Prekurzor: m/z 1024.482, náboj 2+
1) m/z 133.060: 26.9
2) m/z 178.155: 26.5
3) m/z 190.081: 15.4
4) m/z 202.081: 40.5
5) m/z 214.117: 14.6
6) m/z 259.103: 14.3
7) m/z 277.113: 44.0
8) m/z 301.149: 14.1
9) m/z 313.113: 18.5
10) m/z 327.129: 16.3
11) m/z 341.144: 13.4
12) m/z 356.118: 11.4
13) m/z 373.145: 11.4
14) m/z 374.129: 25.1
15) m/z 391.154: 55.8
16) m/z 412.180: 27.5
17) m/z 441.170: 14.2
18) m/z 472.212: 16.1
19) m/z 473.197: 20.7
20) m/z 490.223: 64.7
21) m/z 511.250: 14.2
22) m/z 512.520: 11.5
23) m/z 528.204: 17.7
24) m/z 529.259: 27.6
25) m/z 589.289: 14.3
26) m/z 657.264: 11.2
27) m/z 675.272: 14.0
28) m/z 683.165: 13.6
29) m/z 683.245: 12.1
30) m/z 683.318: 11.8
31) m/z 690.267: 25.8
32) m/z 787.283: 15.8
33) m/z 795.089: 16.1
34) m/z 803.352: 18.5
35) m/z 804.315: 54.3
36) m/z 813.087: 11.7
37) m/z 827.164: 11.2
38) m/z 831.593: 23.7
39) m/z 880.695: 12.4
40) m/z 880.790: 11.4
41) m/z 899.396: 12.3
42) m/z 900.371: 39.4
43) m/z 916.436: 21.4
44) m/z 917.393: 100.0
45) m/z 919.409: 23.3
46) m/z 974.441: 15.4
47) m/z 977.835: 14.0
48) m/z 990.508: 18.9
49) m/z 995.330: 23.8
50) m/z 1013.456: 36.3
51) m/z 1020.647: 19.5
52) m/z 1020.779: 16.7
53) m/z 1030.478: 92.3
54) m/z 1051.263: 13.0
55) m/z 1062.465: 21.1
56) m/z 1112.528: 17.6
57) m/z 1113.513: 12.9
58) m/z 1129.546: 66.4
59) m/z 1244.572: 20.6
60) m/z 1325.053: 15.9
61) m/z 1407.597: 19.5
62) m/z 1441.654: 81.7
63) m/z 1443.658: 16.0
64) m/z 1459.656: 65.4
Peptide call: NPDNSFEILVDQSVVNSGN
P(correct): 0.99
Share of listed intensity explained: 67%
Protein: Calnexin (CANX, A7Z066)
Residues: 244-262
Organism: Bos taurus
Observed mass: 2046.949 Da
Order not shown by the fragments: N1-D3, Q12-S13
What each peak is: 133.060 = y1; 190.081 = y2; 202.081 = internal NS; 214.117 = internal VN; 259.103 = y3-H2O; 277.113 = y3; 301.149 = internal VNS; 327.129 = b3; 373.145 = y4-H2O; 374.129 = y4-NH3; 391.154 = y4; 441.170 = b4; 472.212 = y5-H2O; 473.197 = y5-NH3; 490.223 = y5; 528.204 = b5; 589.289 = y6; 657.264 = b6-H2O; 675.272 = b6; 690.267 = internal PDNSFE; 787.283 = b7-NH3; 804.315 = b7; 900.371 = b8-NH3; 917.393 = b8; 919.409 = y9; 1013.456 = b9-NH3; 1030.478 = b9; 1112.528 = b10-NH3; 1129.546 = b10; 1244.572 = b11; 1441.654 = b13-H2O; 1459.656 = b13

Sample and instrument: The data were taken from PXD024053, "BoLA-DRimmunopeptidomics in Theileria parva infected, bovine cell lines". Sample source (organism): Bos taurus. Digestion enzyme: none used.